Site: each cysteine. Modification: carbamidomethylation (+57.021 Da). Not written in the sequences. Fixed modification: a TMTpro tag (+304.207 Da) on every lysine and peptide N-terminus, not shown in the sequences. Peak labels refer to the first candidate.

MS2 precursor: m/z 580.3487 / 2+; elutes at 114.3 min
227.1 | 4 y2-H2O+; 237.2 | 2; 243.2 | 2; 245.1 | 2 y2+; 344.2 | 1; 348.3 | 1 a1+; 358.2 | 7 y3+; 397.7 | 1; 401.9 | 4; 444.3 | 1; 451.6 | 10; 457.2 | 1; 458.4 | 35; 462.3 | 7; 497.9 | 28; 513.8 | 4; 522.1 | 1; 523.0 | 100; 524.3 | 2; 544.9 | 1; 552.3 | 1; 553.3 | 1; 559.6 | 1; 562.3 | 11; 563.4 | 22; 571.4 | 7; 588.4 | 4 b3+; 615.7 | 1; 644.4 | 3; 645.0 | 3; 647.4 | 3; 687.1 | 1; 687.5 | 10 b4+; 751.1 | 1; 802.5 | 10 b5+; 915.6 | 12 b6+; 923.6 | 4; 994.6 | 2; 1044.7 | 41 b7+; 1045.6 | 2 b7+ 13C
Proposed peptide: AVLVDLEP (confidence 0.99)
Calculated mass: 1158.6821 Da
Mass error: +0.7 ppm
Explained intensity: 26%
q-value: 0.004
Observed mass: 1158.683 Da
Order taken from the database: A1-L3

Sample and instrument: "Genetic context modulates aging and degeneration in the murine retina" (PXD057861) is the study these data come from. Sample from Mus musculus. The sample: material: retina; mixed conditions: nine mouse strains at 4, 12 and 18 months, both sexes, plus pooled carrier channel. Proteolytic enzyme: trypsin. Setup: Orbitrap Eclipse, CID. Expect fragment mass errors of up to 0.5 m/z.